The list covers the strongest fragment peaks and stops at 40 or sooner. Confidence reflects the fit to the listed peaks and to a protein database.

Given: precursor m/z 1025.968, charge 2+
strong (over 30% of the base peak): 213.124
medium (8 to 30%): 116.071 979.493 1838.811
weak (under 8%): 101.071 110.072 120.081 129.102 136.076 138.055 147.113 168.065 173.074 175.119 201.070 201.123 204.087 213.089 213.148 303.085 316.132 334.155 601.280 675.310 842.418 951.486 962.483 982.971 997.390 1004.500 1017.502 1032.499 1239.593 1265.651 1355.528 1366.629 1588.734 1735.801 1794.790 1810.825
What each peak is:
- y1, 116.071
- y2, 213.124
- y3, 316.132
- b2, 201.123
- b6, 601.280
- b8, 842.418
- b9, 979.493
- b11, 1239.593
- b14, 1588.734
- b15, 1735.801
- b16, 1838.811
- a9, 951.486
- internal CP-CO, 173.074
- internal CP, 201.070
- imm Q, 101.071
- imm H, 110.072
- imm F, 120.081
- imm Y, 136.076
Best candidate: ISAEEALQHPYFSDFCPP
Assignment confidence: very high
Mods: none
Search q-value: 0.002
Protein match: Cyclin-dependent kinase 5 (CDK5, Q00535)
Precursor neutral mass: 2049.921 Da
Stretches of unproven order: I1-S2, A3-A6, L7-Q8, P10-Y11, F12-D14

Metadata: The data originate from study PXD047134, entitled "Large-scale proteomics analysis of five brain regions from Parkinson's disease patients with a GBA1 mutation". Organism of origin: Homo sapiens. Conditions of this sample: material: brain tissue; clinical group: idiopathic Parkinson's disease. Proteolysis: trypsin. How were the spectra acquired? On Q Exactive HF, using HCD.